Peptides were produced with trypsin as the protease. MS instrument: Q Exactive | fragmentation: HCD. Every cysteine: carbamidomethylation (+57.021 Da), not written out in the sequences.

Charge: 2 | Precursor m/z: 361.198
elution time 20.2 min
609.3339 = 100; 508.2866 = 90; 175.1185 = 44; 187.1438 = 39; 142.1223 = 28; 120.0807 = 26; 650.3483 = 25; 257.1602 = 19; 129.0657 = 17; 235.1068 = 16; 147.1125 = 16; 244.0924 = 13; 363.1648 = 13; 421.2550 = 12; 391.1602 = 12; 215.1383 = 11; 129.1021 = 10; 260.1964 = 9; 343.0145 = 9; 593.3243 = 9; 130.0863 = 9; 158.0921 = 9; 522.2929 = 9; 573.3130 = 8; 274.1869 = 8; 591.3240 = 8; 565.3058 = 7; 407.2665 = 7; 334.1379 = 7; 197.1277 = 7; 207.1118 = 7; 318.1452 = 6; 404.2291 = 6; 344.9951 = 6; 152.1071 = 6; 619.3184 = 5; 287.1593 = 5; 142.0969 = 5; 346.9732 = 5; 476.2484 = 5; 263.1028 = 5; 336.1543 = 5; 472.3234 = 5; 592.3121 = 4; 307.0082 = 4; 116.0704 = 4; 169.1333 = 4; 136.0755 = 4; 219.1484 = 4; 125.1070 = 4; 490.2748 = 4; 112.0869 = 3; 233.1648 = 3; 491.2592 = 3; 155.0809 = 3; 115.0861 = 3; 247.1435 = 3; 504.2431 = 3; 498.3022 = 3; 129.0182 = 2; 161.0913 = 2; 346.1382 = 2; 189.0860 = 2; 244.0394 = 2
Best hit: AGADFIK (0.99)
PTMs: none
Matched intensity: 19%
Order not fixed by the main ion series: none
Marked peaks: 120.0807: imm. F, 129.0657: b2, 129.1021: y1-H2O, 130.0863: y1-NH3, 147.1125: y1, 260.1964: y2, 407.2665: y3, 522.2929: y4, 593.3243: y5, 650.3483: y6